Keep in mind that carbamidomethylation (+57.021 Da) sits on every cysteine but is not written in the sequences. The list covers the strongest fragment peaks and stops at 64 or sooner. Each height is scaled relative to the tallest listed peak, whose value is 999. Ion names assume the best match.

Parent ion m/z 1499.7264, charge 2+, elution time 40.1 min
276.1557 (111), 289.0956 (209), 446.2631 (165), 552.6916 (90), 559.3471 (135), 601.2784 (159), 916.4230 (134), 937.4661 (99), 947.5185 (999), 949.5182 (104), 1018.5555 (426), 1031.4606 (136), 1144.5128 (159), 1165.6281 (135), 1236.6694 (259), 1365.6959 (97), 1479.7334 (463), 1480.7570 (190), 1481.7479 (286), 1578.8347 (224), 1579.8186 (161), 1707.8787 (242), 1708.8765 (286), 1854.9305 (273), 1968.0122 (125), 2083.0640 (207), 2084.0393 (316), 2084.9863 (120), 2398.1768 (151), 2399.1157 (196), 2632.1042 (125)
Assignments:
- y2 +EK, 276.1557
- y4 +AV, 446.2631
- y5 +L, 559.3471
- y8 +PQY, 947.5185
- y9 +A, 1018.5555
- y10 +F, 1165.6281
- y11 +A, 1236.6694
- y12 +E, 1365.6959
- y13 +N, 1479.7334
- y14 +V, 1578.8347
- y15 +E, 1707.8787
- y16 +F, 1854.9305
- y17 +L, 1968.0122
- y18 +D, 2083.0640
- y21 +SDI, 2398.1768
- b5, 601.2784
- b8 +SDI, 916.4230
- b9 +D, 1031.4606
- b10 +L, 1144.5128
- internal QC, 289.0956
- y15 M+1, 1708.8765
Interpretation: AQCQLSDIDLFEVNEAFAPQYLAVEK, probability 99%
Intensity explained: 75%
Backbone bonds with an ion: 15 of 25
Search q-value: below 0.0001
Protein: Beta-ketothiolase (bktB, Q1D003)
Species: Myxococcus xanthus
Measured neutral mass: 2997.438 Da

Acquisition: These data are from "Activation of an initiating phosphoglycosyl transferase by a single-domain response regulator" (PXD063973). The specimen is from Myxococcus xanthus DK 1622. Experimental condition: strain: DK1622 background; material: cells. The sample was digested using trypsin. Instrument and fragmentation method: Orbitrap Exploris 480, HCD.